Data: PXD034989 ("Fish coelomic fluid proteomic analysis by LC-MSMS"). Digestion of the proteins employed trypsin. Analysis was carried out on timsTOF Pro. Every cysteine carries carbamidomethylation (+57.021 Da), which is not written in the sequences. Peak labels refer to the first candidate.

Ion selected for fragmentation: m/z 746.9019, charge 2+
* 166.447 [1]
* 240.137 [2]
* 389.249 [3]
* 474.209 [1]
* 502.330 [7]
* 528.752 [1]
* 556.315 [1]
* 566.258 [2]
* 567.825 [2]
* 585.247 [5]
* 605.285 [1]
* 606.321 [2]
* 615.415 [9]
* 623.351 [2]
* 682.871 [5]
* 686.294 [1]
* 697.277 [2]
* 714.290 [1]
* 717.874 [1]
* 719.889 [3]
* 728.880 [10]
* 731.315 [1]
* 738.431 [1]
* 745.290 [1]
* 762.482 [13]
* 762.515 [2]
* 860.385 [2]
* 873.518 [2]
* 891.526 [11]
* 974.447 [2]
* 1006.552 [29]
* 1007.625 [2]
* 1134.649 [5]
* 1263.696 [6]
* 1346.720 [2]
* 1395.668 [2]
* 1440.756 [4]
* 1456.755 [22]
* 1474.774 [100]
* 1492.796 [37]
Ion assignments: 389.249: y3+, 502.330: y4+, 615.415: y5+, 762.482: y6+, 891.526: y7+, 1006.552: y8+, 1134.649: y9+, 567.825: y9++, 1263.696: y10+, 682.871: y11++, 731.315: b6+, 873.518: y7-H2O+, 1346.720: y11-H2O+, 585.247: b5-NH3+, 714.290: b6-NH3+, 974.447: b8-NH3+, 1492.796: precursor+
Top hit: QTEKDEFLITLR
Estimated confidence: very strong
Precursor mass error: -2.7 ppm
Intensity explained: 46%
Source protein: Uncharacterized protein si:ch211-288g17.4 (si:ch211-288g17.4, A0A6P6LUS9)
Protein positions: 92-103
Measured neutral mass: 1491.789 Da
Order not shown by the fragments: T10-R12